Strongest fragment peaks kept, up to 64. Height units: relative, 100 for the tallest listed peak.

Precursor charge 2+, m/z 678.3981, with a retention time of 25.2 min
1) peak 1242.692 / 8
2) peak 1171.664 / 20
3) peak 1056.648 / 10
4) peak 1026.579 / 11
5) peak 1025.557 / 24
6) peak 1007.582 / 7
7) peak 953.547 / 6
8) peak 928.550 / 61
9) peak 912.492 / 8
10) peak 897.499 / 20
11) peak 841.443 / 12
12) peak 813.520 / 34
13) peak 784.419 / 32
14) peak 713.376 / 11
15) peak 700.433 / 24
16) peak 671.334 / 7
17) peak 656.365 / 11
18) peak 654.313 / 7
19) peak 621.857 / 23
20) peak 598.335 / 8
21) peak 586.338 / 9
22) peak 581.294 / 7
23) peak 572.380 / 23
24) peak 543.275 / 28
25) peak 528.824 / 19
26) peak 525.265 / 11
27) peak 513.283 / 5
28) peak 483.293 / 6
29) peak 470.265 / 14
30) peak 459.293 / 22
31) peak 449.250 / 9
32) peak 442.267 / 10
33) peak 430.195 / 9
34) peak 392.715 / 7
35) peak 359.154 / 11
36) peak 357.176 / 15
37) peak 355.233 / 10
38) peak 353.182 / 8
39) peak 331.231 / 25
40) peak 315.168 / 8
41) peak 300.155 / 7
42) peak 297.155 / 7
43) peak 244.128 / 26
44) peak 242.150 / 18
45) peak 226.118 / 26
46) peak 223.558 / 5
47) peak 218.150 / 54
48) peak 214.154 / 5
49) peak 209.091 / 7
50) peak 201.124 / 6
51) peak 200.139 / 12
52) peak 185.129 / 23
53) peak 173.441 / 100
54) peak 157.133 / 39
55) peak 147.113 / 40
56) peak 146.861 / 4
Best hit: IADKDLQLQIAK
Estimated confidence: near certain
Modifications: none | Error: -0.3 ppm | Share of listed intensity explained: 74% | Bond coverage: 11 of 11 | Source protein: Stage 0 sporulation protein J, site-specific DNA-binding protein (spo0J, Q181S3) | Organism: Clostridioides difficile | Precursor neutral mass: 1354.782 Da
Fragment ions: {"y1": 147.113, "a2": 157.133, "b2": 185.129, "y2-H2O": 200.139, "y2-NH3": 201.124, "internal LQ-CO": 214.154, "y2": 218.150, "internal LQ": 242.150, "internal DK": 244.128, "b3": 300.155, "internal ADK": 315.168, "y3": 331.231, "internal LQL": 355.233, "internal DLQ": 357.176, "internal DKD": 359.154, "b7++": 392.715, "internal ADKD": 430.195, "y4-NH3": 442.267, "b8++": 449.250, "y4": 459.293, "internal LQLQ": 483.293, "b9++": 513.283, "b5-H2O": 525.265, "y9++": 528.824, "b5": 543.275, "y5": 572.380, "y10++": 586.338, "y11++": 621.857, "b6": 656.365, "y6": 700.433, "b7": 784.419, "y7": 813.520, "b8": 897.499, "y8": 928.550, "b9": 1025.557, "y9": 1056.648, "y10": 1171.664, "y11": 1242.692}

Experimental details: The sample was obtained from Clostridioides difficile 630. Sample conditions: strain: 630; material: cell lysate; extract: RNA-bait pull-down eluate (streptavidin beads). Protease: trypsin. Spectra were acquired by HCD fragmentation; the instrument was Orbitrap Fusion.